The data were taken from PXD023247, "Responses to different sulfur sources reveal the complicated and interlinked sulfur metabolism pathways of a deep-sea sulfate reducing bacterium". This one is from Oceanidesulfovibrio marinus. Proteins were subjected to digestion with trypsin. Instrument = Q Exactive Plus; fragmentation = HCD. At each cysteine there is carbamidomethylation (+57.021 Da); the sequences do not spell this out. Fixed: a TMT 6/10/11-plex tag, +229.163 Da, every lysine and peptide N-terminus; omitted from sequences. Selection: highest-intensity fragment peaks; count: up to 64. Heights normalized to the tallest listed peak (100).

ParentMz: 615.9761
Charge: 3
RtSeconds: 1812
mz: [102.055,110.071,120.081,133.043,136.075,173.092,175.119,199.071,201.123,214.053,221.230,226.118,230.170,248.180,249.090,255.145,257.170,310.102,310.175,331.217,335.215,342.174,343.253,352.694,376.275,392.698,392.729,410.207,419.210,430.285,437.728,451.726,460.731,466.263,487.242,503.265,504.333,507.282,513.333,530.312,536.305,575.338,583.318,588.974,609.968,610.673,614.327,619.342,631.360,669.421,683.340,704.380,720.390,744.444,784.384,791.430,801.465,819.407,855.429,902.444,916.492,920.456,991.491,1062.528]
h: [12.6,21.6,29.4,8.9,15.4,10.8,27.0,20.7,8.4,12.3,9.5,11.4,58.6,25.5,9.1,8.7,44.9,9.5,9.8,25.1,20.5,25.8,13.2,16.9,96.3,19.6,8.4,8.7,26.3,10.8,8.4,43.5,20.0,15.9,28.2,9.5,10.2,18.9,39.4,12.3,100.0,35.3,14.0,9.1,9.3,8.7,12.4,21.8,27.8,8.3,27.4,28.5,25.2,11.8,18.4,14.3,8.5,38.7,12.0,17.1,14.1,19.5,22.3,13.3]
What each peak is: imm(E) at 102.055; imm(F) at 120.081; imm(C(cam)) at 133.043; internal-TA at 173.092; tag ion at 230.170; internal-TM[Oxidation] at 249.090; y3-CH4SO^2+ at 310.175; b1 at 331.217; y3^2+ at 342.174; y1 at 376.275; y4^2+ at 392.698; y5-H2O^2+ at 419.210; y2 at 536.305; b3 at 575.338; precursor-H2O^3+ at 609.968; y3-CH4SO at 619.342; y3 at 683.340; b4 at 704.380; y4-CH4SO at 720.390; y4 at 784.384; y5-CH4SO at 791.430; b5 at 819.407; y5 at 855.429; b6-H2O at 902.444; b6 at 920.456; b7 at 991.491; b8 at 1062.528
Likeliest peptide: TPFEDTAATM[Oxidation]CK
ID confidence: confident
Modified residues: oxidation on M10 | Error: +0.6 ppm | Bond coverage: 10 of 11 | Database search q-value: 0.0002 | Protein: Aldo/keto reductase (DQK91_07495, A0A6P1ZMS0) | Organism: Oceanidesulfovibrio marinus | Precursor neutral mass: 1844.906 Da | Residues the ladder does not order: P2-F3